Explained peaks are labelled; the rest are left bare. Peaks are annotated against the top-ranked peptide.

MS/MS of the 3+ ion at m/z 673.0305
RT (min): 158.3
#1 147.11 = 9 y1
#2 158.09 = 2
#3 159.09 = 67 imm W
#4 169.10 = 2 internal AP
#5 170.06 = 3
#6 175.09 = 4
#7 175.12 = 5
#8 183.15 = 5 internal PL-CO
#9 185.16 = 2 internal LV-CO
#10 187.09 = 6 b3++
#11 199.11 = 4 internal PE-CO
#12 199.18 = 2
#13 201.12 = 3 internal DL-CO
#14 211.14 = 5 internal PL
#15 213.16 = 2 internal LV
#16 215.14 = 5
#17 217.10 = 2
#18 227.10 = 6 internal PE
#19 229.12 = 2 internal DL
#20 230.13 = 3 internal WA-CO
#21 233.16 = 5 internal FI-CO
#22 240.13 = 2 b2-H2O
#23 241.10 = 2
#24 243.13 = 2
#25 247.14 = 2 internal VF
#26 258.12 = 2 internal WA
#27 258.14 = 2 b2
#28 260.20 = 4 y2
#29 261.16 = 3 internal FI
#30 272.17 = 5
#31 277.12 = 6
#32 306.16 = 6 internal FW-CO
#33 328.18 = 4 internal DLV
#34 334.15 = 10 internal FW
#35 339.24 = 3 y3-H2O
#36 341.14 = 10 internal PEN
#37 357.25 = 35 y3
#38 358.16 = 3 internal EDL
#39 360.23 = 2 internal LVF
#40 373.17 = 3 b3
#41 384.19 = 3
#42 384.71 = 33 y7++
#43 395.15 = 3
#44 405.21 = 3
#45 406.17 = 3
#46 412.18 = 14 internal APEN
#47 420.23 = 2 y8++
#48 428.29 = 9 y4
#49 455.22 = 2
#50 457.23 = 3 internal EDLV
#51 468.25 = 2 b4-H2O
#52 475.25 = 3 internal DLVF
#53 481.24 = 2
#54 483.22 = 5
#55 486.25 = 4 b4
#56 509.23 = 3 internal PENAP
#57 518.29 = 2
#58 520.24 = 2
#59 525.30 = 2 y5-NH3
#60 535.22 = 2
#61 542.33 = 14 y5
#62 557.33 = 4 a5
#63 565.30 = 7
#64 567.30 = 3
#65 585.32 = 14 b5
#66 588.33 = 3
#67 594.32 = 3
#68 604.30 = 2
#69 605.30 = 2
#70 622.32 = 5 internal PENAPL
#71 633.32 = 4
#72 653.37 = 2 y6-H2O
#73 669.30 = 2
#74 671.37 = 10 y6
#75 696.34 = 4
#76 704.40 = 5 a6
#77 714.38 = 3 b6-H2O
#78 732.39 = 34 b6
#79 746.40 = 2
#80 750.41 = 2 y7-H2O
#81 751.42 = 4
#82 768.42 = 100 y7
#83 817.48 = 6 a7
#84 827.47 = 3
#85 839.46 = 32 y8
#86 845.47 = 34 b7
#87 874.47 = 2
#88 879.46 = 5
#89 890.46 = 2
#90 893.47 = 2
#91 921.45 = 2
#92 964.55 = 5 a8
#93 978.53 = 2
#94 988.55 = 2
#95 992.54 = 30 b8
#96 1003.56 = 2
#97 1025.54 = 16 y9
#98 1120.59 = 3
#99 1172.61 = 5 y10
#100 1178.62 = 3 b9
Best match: KEDLVFIFWAPENAPLK (almost certain)
Modifications: none | Formula: C98H145N21O25 | Explained intensity: 83% | Backbone bonds with an ion: 15 of 16 | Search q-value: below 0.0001 | Protein match: Cofilin-1 (Cfl1, P18760) | Species: Mus musculus | Neutral mass: 2016.070 Da | Order not shown by the fragments: K1-E2

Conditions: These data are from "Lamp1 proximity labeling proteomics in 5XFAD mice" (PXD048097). Biological source: Mus musculus. The sample: treatment: proximity labeling with Lamp1 bait. Digestion of the proteins employed trypsin. Fragment spectra were generated by HCD and measured on Q Exactive.